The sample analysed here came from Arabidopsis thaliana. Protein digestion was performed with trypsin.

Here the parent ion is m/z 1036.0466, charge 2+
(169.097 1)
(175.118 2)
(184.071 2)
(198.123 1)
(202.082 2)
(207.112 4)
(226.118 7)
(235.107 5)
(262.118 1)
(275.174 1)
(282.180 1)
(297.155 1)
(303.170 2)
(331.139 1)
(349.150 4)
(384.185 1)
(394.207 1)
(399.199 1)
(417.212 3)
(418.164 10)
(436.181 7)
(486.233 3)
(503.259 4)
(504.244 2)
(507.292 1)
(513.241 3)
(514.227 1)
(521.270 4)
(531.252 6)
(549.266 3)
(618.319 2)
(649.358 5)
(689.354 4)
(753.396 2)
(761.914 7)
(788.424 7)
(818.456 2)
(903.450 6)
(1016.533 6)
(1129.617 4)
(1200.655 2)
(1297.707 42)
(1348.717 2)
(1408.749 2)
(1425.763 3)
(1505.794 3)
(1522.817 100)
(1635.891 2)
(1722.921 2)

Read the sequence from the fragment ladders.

Charge 2+ and m/z 1036.0466 put the neutral mass of the precursor at 2070.079 Da.

Starting from water plus a proton (19.018), the y series reads from the C-terminus:
y1 175.118: +156.100 = R
y(n) 618.319: +443.201 = an unresolved gap
y(n) 689.354: +71.035 = A
y(n) 788.424: +99.070 = V
y(n) 903.450: +115.026 = D
y(n) 1016.533: +113.083 = L/I
y(n) 1129.617: +113.084 = L/I
y(n) 1200.655: +71.038 = A
y(n) 1297.707: +97.052 = P
y(n) 1425.763: +128.056 = Q
y(n) 1522.817: +97.054 = P
y(n) 1635.891: +113.074 = L/I
y(n) 1722.921: +87.030 = S
Mass difference, last y ion to MH+: 348.16 = an unresolved gap

b series, read from the N-terminus, starting from a proton (1.007):
b2 235.107: +234.100 = possibly A + Y, or F + S, or H + P (order not shown)
b3 349.150: +114.043 = N
b4 436.181: +87.031 = S
b5 549.266: +113.085 = L/I

These steps get as far as [234.100]NSLPQPALLDVA[443.201]R, leaving the gaps open. I and L are not distinguished.

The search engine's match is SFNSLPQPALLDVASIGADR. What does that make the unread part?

Gap 234.100 -> SF (234.100)
Gap 443.201 -> SIGAD (443.202)
Total: 2070.075 Da calculated, 2070.079 Da from the precursor.

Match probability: 0.99
Peak assignments: 169.097 = int PA, 175.118 = y1, 184.071 = int NS-H2O, 198.123 = int PQ-CO, 202.082 = int NS, 207.112 = a2, 226.118 = int PQ, 235.107 = b2, 262.118 = int FN, 282.180 = int PAL, 297.155 = int QPA, 331.139 = b3-H2O, 349.150 = b3, 394.207 = int PQPA, 436.181 = b4, 507.292 = int PQPAL, 521.270 = a5, 531.252 = b5-H2O, 549.266 = b5, 618.319 = y6, 649.358 = y13^2, 689.354 = y7, 753.396 = y15-NH3^2, 761.914 = y15^2, 788.424 = y8, 818.456 = y16^2, 903.450 = y9, 1016.533 = y10, 1129.617 = y11, 1200.655 = y12, 1297.707 = y13, 1408.749 = y14-NH3, 1425.763 = y14, 1505.794 = y15-NH3, 1522.817 = y15, 1635.891 = y16, 1722.921 = y17